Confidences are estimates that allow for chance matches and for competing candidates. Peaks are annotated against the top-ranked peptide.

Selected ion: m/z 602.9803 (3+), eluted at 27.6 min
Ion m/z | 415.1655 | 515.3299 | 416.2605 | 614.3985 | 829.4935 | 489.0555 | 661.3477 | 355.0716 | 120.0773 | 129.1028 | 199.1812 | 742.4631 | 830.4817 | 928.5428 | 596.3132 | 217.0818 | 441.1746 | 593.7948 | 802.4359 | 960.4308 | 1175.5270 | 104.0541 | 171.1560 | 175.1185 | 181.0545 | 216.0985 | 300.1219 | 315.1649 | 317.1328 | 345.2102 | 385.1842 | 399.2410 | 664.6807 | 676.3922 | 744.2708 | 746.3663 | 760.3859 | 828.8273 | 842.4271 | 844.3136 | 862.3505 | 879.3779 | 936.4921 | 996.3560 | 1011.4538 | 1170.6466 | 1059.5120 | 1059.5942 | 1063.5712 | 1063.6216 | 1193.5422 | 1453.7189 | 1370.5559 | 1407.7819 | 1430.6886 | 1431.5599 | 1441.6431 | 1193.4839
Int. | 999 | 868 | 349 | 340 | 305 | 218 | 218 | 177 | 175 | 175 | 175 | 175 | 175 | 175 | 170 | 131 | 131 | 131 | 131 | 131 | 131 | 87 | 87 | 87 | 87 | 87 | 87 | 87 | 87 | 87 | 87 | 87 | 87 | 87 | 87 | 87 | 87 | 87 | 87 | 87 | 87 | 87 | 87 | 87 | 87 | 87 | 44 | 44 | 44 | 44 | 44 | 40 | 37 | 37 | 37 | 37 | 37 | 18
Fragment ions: 175.1185 [y1]; 416.2605 [y4]; 515.3299 [y5]; 614.3985 [y6]; 742.4631 [y7]; 829.4935 [y8]; 928.5428 [y9]; 217.0818 [b2]; 879.3779 [b9]; 1193.5422 [b12]; 399.2410 [y4-NH3]; 300.1219 [b3-H2O]; 862.3505 [b9-NH3]; 960.4308 [b10-H2O]; 1175.5270 [b12-H2O]; 1430.6886 [b15-H2O]; 315.1649 [VSQ internal]
Candidates:
- DTTSNSSSVVSQVVGLAR - high, 90%
Monoisotopic mass: 1805.9119 Da
Intensity explained: 40%
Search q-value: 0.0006
Observed mass: 1805.919 Da
Residues the ladder does not order: D1-T2, T3-V9, G15-A17

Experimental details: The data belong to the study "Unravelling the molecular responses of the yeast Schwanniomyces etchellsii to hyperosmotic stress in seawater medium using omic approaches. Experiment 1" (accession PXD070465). Cells lysed, protein cleaned on 1D SDS-PAGE gel, trypsin digestion; nanoLC C18, 45 min gradient, TripleTOF 6600plus in SWATH mode, spectral library from gel slices. Experimental condition: organism: Schwanniomyces etchellsii; strain: CECT 11406; material: yeast cells. Cleaved with trypsin. Acquired on TripleTOF 6600+.